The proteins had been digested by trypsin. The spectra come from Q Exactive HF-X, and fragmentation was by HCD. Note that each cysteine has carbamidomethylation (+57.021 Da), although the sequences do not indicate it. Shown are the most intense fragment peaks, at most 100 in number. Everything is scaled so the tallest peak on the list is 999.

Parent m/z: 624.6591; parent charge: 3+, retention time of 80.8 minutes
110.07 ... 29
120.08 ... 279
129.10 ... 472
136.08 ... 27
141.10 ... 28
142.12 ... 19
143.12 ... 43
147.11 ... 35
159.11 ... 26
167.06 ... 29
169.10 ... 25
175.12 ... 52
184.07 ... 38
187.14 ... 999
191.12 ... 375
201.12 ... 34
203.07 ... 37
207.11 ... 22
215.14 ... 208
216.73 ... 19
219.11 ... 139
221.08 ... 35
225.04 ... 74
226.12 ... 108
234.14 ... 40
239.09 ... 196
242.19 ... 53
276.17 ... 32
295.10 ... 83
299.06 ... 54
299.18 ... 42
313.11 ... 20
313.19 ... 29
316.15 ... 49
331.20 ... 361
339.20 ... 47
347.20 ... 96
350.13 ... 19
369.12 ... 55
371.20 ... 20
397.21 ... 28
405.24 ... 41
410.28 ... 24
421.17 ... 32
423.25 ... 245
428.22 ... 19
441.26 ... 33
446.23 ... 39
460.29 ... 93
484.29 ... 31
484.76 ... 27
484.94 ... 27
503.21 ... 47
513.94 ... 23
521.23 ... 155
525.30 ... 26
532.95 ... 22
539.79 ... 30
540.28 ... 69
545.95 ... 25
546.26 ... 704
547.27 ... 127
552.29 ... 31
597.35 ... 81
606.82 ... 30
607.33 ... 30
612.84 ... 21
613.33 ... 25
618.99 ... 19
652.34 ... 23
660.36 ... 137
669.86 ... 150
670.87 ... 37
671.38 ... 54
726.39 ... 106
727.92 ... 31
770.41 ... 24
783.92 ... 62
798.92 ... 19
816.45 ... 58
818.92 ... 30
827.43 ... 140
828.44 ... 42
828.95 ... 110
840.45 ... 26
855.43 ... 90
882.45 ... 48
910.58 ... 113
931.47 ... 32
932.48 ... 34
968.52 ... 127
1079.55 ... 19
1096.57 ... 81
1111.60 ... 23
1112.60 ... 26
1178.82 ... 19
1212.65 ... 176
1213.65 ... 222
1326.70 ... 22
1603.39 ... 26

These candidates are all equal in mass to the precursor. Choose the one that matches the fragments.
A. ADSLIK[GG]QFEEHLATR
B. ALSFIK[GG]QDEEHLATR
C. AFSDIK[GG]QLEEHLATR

Result: C, AFSDIK[GG]QLEEHLATR.

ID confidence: confident, 99%
Identified fragments: a2 at 191.12, imm F at 120.08, y10^2 at 669.86, y13^2 at 827.43, b2 at 219.11, y8 at 968.52, y6 at 726.39, y3 at 347.20, y4 at 460.29, y7 at 855.43, y5 at 597.35, y9 at 1096.57, y9-NH3^2 at 540.28, y12^2 at 783.92, y1 at 175.12, internal SDI at 316.15, y5^2 at 299.18, b4 at 421.17, y2 at 276.17, internal IK[GG]Q at 484.29, y9-H2O^2 at 539.79, y13-NH3^2 at 818.92, imm H at 110.07, y8^2 at 484.76, internal K[GG]QLE at 613.33, y9-NH3 at 1079.55, y7^2 at 428.22, internal FSD at 350.13